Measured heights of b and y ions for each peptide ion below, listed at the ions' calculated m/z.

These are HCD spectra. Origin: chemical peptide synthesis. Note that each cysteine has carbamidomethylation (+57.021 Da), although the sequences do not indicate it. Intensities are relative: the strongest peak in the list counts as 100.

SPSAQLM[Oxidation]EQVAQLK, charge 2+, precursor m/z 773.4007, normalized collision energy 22
147.113	50	y1
260.197	100	y2
388.255	50	y3
459.293	100	y4
471.220	100	b5
584.304	50	b6
962.498	100	y8
1075.582	100	y9

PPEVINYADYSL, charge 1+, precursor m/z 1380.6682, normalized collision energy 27
195.113	2	b2
324.155	18	b3
423.224	43	b4
536.308	64	b5
650.351	32	b6
731.325	2	y6
813.414	40	b7
845.368	3	y7
884.451	33	b8
958.452	4	y8
999.478	100	b9
1057.520	2	y9
1162.542	31	b10
1249.573	21	b11
1283.615	9	y11

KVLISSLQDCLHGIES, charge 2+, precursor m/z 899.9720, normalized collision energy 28
228.171	32	b2
235.092	6	y2
341.255	52	b3
454.339	64	b4
541.371	19	b5
542.257	61	y5
628.403	13	b6
655.341	10	y6
697.877	58	b12^2
726.387	100	b13^2
741.487	19	b7
782.929	97	b14^2
786.390	6	y14^2
815.372	29	y7
847.451	97	b15^2
869.545	16	b8
930.399	29	y8
984.572	19	b9
1058.457	23	y9
1144.603	6	b10
1171.541	16	y10
1257.687	19	b11
1258.573	23	y11
1345.605	58	y12
1394.746	3	b12
1458.689	6	y13